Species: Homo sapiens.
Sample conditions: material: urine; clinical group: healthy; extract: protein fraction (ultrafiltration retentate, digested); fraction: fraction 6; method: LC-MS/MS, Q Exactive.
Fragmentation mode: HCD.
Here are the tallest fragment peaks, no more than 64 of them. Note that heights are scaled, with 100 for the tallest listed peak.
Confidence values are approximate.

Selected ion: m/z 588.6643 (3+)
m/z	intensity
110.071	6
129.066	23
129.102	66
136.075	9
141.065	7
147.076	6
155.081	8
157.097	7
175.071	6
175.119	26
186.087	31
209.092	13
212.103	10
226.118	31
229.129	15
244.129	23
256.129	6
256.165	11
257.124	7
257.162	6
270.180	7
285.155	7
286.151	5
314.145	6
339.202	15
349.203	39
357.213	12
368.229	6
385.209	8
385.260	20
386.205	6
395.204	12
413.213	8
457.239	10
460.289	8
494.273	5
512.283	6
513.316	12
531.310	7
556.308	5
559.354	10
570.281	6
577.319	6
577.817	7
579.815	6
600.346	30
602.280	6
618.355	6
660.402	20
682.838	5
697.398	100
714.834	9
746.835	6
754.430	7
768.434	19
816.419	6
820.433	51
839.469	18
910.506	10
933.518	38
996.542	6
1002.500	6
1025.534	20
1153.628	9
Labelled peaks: y1 at 175.119; y4 at 513.316; y4²⁺ at 257.162; y5 at 600.346; y6 at 697.398; y6²⁺ at 349.203; y7 at 768.434; y8 at 839.469; y9 at 910.506; y10 at 1025.534; y11 at 1153.628; y11²⁺ at 577.319; y15²⁺ at 754.430; b2 at 129.066; b3 at 186.087; b4 at 257.124; b5 at 314.145; b6 at 413.213; b7 at 512.283; b12 at 996.542; y3-NH3 at 368.229; b6-H2O at 395.204; b7-H2O at 494.273; a4 at 229.129; a5 at 286.151; GV-CO internal at 129.102; GV internal at 157.097; QP internal at 226.118; KD internal at 244.129; APS internal at 256.129; GVV internal at 256.165; GAGV internal at 285.155; QPL internal at 339.202; KDAA internal at 386.205; y11²⁺ isotope at 577.817
Candidates, best first:
1) GAGAGVVVKDAAAPSQPLR [99%]
Monoisotopic mass: 1762.9690 Da; Error: +1.2 ppm; Explained intensity: 66%; Backbone bonds with an ion: 15 of 18; Protein match: Cadherin-related family member 5 (CDHR5, Q9HBB8)